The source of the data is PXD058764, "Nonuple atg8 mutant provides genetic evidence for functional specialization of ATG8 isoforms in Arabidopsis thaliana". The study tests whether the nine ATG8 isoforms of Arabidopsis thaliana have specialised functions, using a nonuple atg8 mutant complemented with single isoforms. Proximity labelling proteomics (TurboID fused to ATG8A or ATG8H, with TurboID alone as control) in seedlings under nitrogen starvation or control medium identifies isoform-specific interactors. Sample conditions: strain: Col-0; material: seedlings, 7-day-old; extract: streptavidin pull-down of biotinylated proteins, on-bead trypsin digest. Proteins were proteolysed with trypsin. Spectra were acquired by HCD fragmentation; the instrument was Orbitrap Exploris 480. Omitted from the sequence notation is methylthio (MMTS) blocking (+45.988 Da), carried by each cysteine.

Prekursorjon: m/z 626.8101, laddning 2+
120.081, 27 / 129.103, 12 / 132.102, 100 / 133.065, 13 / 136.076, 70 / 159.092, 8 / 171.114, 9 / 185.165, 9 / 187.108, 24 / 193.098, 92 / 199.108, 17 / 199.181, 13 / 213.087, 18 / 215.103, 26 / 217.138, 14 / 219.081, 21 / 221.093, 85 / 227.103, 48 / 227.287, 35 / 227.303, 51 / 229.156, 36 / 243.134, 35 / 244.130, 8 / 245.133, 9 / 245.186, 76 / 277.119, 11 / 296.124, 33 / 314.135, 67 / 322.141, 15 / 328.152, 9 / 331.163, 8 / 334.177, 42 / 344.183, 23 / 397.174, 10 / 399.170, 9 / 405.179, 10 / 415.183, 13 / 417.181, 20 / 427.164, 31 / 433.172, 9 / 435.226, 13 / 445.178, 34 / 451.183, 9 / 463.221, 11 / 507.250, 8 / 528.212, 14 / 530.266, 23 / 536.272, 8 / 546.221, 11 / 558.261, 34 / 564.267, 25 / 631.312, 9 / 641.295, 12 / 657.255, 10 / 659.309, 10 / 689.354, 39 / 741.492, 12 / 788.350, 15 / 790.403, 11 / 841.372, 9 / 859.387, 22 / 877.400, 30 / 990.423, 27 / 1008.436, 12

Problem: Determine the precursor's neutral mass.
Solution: 1251.606 Da, calculated as (m/z − 1.00728) × 2.

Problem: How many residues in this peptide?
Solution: Residue count: 11.

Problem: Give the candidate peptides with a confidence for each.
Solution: GYIETPESMLL
Reliability: almost certain

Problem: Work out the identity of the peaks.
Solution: 132.102 (y1+), 136.076 (imm(Y)), 171.114 (internal-TP-CO), 193.098 (a2+), 199.108 (internal-TP), 217.138 (internal-ML-CO), 219.081 (internal-SM), 221.093 (b2+), 227.103 (internal-PE), 243.134 (internal-IE), 245.133 (internal-ML), 245.186 (y2+), 296.124 (internal-PES-H2O), 314.135 (internal-PES), 328.152 (internal-ETP), 334.177 (b3+), 344.183 (internal-IET), 415.183 (internal-TPES), 435.226 (a4+), 445.178 (internal-PESM), 463.221 (b4+), 536.272 (a5+), 558.261 (internal-PESML), 564.267 (b5+), 689.354 (y6+), 790.403 (y7+), 859.387 (b8-H2O+), 877.400 (b8+), 990.423 (b9-H2O+), 1008.436 (b9+)

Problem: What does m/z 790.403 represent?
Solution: The ion y7+ gives the peak at m/z 790.403; it corresponds to the last 7 residues (TPESMLL), charge 1+.

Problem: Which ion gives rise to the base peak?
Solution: That's y1+ at m/z 132.102, in other words the last residue (L), charge 1+.

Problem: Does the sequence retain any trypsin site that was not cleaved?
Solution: Zero missed sites.